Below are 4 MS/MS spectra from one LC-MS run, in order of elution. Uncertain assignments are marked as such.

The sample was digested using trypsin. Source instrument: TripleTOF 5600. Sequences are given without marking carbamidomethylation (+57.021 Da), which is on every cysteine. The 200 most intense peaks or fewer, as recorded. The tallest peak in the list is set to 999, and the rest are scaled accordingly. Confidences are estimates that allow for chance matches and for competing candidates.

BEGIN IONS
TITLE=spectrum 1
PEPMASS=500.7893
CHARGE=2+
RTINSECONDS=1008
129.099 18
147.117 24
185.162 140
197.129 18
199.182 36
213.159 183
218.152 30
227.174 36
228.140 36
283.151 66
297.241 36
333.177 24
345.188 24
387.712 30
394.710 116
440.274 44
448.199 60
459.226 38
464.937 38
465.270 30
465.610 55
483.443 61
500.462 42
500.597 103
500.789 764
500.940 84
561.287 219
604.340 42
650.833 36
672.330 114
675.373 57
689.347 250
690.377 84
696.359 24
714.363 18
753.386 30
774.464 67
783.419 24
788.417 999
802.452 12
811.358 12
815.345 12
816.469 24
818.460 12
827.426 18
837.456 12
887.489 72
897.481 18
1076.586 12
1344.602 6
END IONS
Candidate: LVVEIDNAK
Reliability: toss-up, 45%
Not ruled out: other (toss-up, 55%)
Precursor neutral mass: 999.564 Da
Peak annotations: y2 (218.152), y6 (689.347), y7 (788.417), y7^2+ (394.710), y8 (887.489), b2 (213.159), b7 (783.419), y6-NH3 (672.330), a2 (185.162), p^2+ (500.789)

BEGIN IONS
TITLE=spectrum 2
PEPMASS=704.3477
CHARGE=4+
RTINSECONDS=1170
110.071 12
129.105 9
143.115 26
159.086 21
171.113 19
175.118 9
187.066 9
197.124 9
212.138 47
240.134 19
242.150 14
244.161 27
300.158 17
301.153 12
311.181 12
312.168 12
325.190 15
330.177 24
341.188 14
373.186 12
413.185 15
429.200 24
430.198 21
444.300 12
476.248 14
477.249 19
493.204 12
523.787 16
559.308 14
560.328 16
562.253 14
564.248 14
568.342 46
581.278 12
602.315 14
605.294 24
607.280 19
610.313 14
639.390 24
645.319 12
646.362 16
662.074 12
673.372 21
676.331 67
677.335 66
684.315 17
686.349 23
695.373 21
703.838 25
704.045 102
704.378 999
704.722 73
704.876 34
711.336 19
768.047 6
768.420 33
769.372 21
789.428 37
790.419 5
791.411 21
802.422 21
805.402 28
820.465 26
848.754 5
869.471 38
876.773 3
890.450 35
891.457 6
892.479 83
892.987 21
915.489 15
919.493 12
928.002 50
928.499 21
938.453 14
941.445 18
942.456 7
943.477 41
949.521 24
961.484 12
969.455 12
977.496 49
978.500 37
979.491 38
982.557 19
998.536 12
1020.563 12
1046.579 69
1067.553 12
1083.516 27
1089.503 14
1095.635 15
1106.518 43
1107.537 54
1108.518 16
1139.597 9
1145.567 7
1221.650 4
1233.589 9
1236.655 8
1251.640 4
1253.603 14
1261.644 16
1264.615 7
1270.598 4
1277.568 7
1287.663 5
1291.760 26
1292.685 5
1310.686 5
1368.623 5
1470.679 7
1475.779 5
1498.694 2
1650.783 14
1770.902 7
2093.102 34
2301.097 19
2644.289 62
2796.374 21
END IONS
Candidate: AVTELGRPDAENWNSQPEFLEQKR
Reliability: very likely, 90%
PTMs: none
Chemical formula: C122H188N36O41
Precursor neutral mass: 2813.362 Da
Peak annotations: y1 (175.118), y6 (820.465), y7 (949.521), y8 (1046.579), y8^2+ (523.787), y10 (1261.644), y15^2+ (938.453), y19 (2301.097), y20^3+ (805.402), y22 (2644.289), b2 (171.113), b12 (1253.603), b13-H2O^2+ (711.336), a3 (244.161)

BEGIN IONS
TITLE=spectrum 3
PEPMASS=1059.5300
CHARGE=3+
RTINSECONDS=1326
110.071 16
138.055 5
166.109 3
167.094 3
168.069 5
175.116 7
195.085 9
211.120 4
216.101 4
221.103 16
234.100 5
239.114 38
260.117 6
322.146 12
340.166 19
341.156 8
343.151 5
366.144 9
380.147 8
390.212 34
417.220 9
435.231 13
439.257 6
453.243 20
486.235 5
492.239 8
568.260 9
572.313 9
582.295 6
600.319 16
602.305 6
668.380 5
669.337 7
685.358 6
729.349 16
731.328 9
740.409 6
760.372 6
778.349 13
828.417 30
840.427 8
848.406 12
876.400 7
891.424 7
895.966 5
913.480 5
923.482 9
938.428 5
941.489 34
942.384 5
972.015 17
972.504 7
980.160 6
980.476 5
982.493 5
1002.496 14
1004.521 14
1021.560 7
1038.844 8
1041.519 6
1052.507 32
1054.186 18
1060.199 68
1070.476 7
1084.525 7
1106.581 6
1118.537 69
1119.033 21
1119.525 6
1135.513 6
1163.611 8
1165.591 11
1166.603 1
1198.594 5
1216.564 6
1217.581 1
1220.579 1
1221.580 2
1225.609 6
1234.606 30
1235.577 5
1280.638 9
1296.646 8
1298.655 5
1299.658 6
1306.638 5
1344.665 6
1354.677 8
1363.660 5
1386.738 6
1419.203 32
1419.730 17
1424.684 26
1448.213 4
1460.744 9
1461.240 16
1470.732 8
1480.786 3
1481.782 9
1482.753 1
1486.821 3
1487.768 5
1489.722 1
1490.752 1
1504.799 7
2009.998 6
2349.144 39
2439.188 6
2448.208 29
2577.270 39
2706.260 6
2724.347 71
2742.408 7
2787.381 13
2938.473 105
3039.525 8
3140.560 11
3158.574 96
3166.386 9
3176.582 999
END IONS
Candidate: HTTIFEVLPEKADRDQYELLCLDNTR
Reliability: very likely, 90%
PTMs: only the fixed ones
Chemical formula: C138H218N38O46S
Precursor neutral mass: 3175.568 Da
Peak annotations: y1 (175.116), y3 (390.212), y6 (778.349), y7 (891.424), y8 (1004.521), y10 (1296.646), y11 (1424.684), y13^2+ (848.406), y16 (2009.998), y18^2+ (1118.537), y19 (2349.144), y20 (2448.208), y21 (2577.270), y22 (2724.347), y23^2+ (1419.203), y24 (2938.473), y24^3+ (980.160), y25 (3039.525), b2 (239.114), b3 (340.166), b4 (453.243), b5 (600.319), b6 (729.349), b7 (828.417), b13 (1481.782), b23 (2787.381), y21-NH3^2+ (1280.638), y24-H2O^2+ (1460.744), b2-H2O (221.103), b3-H2O (322.146), b4-H2O (435.231), b5-H2O (582.295), b8-H2O (923.482), a2 (211.120), p (3176.582), int. EVLP (439.257), immonium H (110.071), y18^2+ isotope (1119.033), y18^2+ 2nd isotope (1119.525), y24-H2O^2+ isotope (1461.240)

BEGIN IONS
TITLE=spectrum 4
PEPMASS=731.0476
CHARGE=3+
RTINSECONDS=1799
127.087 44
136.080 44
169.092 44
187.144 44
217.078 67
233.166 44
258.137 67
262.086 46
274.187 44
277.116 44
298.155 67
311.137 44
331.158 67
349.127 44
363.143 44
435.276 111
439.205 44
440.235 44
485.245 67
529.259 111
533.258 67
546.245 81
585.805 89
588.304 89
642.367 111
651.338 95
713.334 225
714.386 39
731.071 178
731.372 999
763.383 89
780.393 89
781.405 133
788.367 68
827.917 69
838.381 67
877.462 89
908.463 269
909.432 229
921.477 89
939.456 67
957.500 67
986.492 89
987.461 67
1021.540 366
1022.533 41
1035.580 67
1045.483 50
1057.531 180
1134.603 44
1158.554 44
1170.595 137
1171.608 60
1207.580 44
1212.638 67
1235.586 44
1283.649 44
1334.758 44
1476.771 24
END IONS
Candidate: KSDLEANVEALIQETDFLR
Reliability: very likely, 90%
PTMs: none
Chemical formula: C95H155N25O34
Precursor neutral mass: 2190.121 Da
Peak annotations: y3 (435.276), y5 (651.338), y6 (780.393), y7 (908.463), y8 (1021.540), y9 (1134.603), b3 (331.158), b9 (986.492), b10 (1057.531), b10^2+ (529.259), b11 (1170.595), b11^2+ (585.805), b11 isotope (1171.608)